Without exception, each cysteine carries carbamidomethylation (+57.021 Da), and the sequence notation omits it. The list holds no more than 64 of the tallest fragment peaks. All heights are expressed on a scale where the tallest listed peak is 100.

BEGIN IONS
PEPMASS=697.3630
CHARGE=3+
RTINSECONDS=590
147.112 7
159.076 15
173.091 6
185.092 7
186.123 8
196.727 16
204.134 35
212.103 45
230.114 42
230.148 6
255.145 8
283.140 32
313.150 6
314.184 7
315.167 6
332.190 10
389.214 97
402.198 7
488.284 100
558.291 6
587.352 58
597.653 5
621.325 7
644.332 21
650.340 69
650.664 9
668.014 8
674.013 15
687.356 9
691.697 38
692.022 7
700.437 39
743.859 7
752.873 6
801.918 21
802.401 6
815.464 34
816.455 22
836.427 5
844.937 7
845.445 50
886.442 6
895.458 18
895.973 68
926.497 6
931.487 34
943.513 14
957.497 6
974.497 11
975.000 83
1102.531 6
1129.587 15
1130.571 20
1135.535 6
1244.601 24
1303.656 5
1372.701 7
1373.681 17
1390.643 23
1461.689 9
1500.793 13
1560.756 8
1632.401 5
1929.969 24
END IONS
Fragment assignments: 147.112 = y1; 204.134 = y2; 332.190 = y3; 389.214 = y4; 488.284 = y5; 587.352 = y6; 700.437 = y7; 815.464 = y8; 943.513 = y9; 1129.587 = y11; 1244.601 = y12; 1372.701 = y13; 1500.793 = y14; 844.937 = y16^2; 895.458 = y17^2; 974.497 = y19^2; 230.114 = b3; 402.198 = b5; 1390.643 = b14; 186.123 = y2-H2O; 314.184 = y3-H2O; 315.167 = y3-NH3; 926.497 = y9-NH3; 836.427 = y16-NH3^2; 1929.969 = y19-H2O; 212.103 = b3-H2O; 283.140 = b4-H2O; 743.859 = b15-NH3^2; 691.697 = parent-NH3^3; 159.076 = int AS; 173.091 = int AT; 230.148 = int TK
Likeliest peptide: AASATSTKKDGEQDLVVGQGK
Confidence: confident
Modifications: none
Elemental formula: C86H148N26O34
Calculated monoisotopic mass: 2089.0651 Da
Matched intensity: 57%
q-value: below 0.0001
Protein match: O-acetylhomoserine aminocarboxypropyltransferase (SMACR_02379, A0A8S8ZSU4)
Location: 425-445
Protein's organism: Sordaria macrospora
Order not shown by the fragments: S6-T7, G11-E12

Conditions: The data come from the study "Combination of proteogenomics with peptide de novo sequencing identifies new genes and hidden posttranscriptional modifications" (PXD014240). The sample was obtained from Sordaria macrospora. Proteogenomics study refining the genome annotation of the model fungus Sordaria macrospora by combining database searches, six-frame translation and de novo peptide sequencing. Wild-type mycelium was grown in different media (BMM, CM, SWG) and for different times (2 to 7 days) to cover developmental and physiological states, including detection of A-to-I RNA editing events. Sample conditions: strain: R19027 (wild type); genotype: wild type; genome: PRJNA391581; material: mycelium; time: 7 days; medium: BMM liquid medium; method: trypsin digestion, pH 8. Digestion of the proteins employed trypsin.